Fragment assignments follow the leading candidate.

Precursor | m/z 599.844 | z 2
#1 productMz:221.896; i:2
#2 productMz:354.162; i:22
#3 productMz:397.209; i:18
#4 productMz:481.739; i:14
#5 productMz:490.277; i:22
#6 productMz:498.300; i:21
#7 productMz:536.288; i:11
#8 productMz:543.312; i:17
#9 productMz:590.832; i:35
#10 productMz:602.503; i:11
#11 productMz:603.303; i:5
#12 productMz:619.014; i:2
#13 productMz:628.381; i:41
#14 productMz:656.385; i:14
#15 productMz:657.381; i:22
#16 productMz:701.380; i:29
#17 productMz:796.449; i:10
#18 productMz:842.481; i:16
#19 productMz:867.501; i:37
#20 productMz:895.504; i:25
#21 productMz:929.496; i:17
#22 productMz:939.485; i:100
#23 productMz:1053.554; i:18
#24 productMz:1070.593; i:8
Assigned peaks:
543.31  y5
701.38  y7
929.50  y9
498.30  b4
939.49  b9
590.83  precursor-18^2
397.21  internal PADL
Ranked matches:
  LRVESAPADLK | high
Mods: none
Share of listed intensity explained: 46%
Backbone bonds with an ion: 4 of 10
Source protein: glutaredoxin-dependent peroxiredoxin (CHLRE_02g080900v5, A8I7V2)
Position in protein: 196-206
Organism: Chlamydomonas reinhardtii
Neutral mass: 1197.673 Da

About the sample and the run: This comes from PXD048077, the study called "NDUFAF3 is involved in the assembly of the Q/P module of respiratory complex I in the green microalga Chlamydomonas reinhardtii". organism=Chlamydomonas reinhardtii. Conditions of this sample: material: purified mitochondria; extract: immunoprecipitation eluate. The peptides come from proteins digested with trypsin. Acquisition was done on Q Exactive.